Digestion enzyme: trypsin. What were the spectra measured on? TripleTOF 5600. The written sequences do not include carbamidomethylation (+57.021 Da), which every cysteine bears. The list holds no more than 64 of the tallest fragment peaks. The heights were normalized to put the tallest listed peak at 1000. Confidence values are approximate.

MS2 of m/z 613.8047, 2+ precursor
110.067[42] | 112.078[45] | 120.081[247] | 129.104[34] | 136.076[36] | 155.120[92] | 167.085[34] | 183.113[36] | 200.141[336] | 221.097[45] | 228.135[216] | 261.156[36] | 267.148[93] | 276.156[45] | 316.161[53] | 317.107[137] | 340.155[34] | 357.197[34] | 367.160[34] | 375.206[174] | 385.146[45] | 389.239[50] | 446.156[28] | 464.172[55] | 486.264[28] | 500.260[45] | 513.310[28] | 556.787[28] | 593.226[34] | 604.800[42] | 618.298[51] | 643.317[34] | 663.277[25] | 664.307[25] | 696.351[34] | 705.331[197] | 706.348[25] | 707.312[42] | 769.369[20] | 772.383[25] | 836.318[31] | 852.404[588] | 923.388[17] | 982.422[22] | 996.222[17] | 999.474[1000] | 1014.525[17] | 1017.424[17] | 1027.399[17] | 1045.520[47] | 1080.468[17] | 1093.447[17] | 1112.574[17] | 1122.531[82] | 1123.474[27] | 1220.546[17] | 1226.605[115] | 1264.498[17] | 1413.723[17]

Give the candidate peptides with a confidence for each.
NLFFSNDIEK
ID confidence: almost certain

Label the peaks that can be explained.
{"y2": 276.156, "y3": 389.239, "y5": 618.298, "y6": 705.331, "y7": 852.404, "y8": 999.474, "y9": 1112.574, "y9++": 556.787, "b2": 228.135, "b3": 375.206, "y1-H2O": 129.104, "y4-H2O": 486.264, "b3-H2O": 357.197, "a2": 200.141, "precursor-H2O++": 604.800, "precursor": 1226.605, "internal SND": 317.107, "immonium F": 120.081}

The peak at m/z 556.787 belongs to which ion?
Ion: y9++. m/z: 556.787. Corresponds to the last 9 residues (LFFSNDIEK), charge 2+.